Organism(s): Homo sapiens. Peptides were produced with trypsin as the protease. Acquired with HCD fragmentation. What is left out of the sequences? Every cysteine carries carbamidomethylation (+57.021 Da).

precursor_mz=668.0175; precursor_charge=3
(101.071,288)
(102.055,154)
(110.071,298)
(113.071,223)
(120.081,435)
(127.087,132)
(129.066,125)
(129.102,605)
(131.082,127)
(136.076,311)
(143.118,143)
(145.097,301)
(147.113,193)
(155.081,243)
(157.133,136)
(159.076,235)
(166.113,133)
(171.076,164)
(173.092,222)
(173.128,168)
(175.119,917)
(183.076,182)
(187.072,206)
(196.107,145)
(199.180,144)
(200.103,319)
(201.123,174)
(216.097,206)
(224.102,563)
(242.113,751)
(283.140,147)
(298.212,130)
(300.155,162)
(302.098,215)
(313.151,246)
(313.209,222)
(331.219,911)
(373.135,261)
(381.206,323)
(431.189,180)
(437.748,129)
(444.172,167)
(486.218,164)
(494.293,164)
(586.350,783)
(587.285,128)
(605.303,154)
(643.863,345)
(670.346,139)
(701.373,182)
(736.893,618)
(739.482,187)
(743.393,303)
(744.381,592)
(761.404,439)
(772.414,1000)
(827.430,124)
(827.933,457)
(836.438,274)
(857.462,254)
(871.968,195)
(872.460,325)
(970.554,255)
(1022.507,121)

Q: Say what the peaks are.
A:
175.12 y(1) +R
331.22 y(2) +R
166.11 y(2)^2
761.40 y(6)
381.21 y(6)^2
437.75 y(7)^2 +L
494.29 y(8)^2 +L
586.35 y(10)^2 +AI
643.86 y(11)^2 +D
736.89 y(13)^2 +GE
772.41 y(14)^2 +A
836.44 y(15)^2 +Q
871.97 y(16)^2 +A
159.08 b(2) +AS
313.21 y(2)-H2O
743.39 y(6)-H2O
744.38 y(6)-NH3
857.46 y(7)-NH3
970.55 y(8)-NH3
827.43 y(15)-H2O^2
827.93 y(15)-NH3^2
242.11 b(3)-H2O
313.15 b(4)-H2O
131.08 a(2)
129.07 int AG
145.10 int TA-CO
155.08 int TA-H2O
173.09 int TA
187.07 int GE
200.10 int AQ
298.21 int AIL
300.16 int DAI
302.10 int GED
373.14 int AGED
431.19 int PFAD
101.07 imm(Q)
102.06 imm(E)
120.08 imm(F)

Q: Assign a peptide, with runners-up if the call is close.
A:
#1 ASTAQAGEDAILLPFADRR | 0.99

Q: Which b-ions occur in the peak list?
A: b2.

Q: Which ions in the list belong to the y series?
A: y1, y2, y6, y7, y8, y10, y11, y13, y14, y15 and y16.

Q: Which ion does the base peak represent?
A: m/z 772.414 is assigned as y(14)^2, that is, the last 14 residues (AGEDAILLPFADRR), charge 2+.